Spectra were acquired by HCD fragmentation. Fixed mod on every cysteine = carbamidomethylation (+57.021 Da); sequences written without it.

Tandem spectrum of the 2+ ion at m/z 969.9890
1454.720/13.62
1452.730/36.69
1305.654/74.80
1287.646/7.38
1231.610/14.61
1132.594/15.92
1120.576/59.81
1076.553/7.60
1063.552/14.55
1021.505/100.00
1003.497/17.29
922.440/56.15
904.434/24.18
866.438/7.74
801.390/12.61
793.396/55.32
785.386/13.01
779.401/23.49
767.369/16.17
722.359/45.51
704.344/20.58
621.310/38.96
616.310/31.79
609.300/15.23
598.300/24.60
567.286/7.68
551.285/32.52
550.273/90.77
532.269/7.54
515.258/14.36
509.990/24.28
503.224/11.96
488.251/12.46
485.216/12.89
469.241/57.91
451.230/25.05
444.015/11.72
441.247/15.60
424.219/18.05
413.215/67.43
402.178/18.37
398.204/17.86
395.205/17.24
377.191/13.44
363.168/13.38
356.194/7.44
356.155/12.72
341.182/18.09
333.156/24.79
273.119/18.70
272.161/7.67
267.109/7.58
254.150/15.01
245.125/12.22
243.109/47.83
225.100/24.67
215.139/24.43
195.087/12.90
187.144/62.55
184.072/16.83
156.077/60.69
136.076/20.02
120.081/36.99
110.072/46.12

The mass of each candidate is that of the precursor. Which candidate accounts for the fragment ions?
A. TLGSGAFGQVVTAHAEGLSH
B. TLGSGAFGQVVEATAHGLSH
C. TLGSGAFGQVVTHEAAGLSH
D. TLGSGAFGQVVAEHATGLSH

B

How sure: very strong, 99%
Peaks accounted for:
ion	m/z
y10	1021.505
y5	550.273
y13	1305.654
y4	413.215
a2	187.144
y1	156.077
y11	1120.576
b6-H2O	469.241
y9	922.440
y8	793.396
y2	243.109
H immonium	110.072
y7	722.359
y6	621.310
F immonium	120.081
y14	1452.730
b7-H2O	616.310
internal-FGQ	333.156
y2-H2O	225.100
b2	215.139
y9-H2O	904.434
y7-H2O	704.344
internal-GSGA	273.119
b4-H2O	341.182
b5-H2O	398.204
y10-H2O	1003.497
y4-H2O	395.205
b3-H2O	254.150
y12-NH3	1231.610
internal-SGAF	363.168
internal-HG	195.087
b9-H2O	801.390
b3	272.161
y5-H2O	532.269
y3	356.194
y13-H2O	1287.646